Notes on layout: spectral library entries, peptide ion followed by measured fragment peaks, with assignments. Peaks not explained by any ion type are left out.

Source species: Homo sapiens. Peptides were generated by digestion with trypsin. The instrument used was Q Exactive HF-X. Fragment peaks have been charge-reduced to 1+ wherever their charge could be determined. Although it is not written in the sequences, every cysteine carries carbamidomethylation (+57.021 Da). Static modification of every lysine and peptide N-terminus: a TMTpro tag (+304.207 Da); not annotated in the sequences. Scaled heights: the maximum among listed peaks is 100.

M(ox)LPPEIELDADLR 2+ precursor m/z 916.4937
158.093 2 y1-NH3
175.119 17 y1
288.203 55 y2
305.214 14 tag ion
452.250 13 b1
474.268 16 y4
501.336 15 b2-CH4SO
537.341 6 a2
565.335 17 b2
702.378 5 y6
888.487 4 b5
944.503 3 y8
1267.654 43 y11
1294.726 5 b9-CH4SO
1358.719 3 b9
1380.737 10 y12
1480.791 8 b11-CH4SO
1544.783 6 b11
1831.977 100 prec
Confidence: very strong

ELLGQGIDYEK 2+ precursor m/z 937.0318
136.076 16 imm(Y)
158.093 5 internal GQ-CO
186.088 6 internal GQ
305.215 64 tag ion
406.263 22 a1
434.258 100 b1
451.321 99 y1
519.349 23 a2
547.343 76 b2
562.355 6 y2-H2O
580.364 30 y2
632.433 11 a3
660.427 55 b3
717.449 25 b4
743.428 56 y3
817.511 12 a5
827.491 4 b5-H2O
845.507 30 b5
858.457 35 y4
902.529 28 b6
928.032 5 prec-H2O++
928.522 6 prec-NH3++
971.538 7 y5
987.618 8 a7
1015.614 21 b7
1028.561 36 y6
1130.640 46 b8
1138.609 4 y7-H2O
1139.591 7 y7-NH3
1195.635 3 y8-H2O
1213.641 40 y8
1293.701 8 b9
1326.724 18 y9
1422.747 16 b10
1439.800 9 y10
1873.066 80 prec
Confidence: very strong

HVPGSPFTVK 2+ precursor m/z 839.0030
110.072 4 imm(H)
217.134 1 internal PF-CO
242.114 3 internal PGS
245.128 2 internal PF
305.214 11 tag ion
328.166 3 internal PFT-H2O
346.176 2 internal PFT
414.279 28 a1
442.274 100 b1
445.245 1 internal PFTV
451.321 34 y1
486.235 2 internal PGSPF
513.348 21 a2
541.343 60 b2
550.389 11 y2
587.283 2 internal PGSPFT
651.437 14 y3
695.417 3 b4
764.440 3 b5-H2O
798.505 2 y4
877.547 2 y5-H2O
895.559 24 y5
964.585 2 y6-H2O
982.591 4 y6
1026.569 2 b7
1039.613 4 y7
1109.611 2 b8-H2O
1118.655 5 y8-H2O
1127.618 1 b8
1136.665 50 y8
1226.686 2 b9
1235.734 6 y9
Confidence: very strong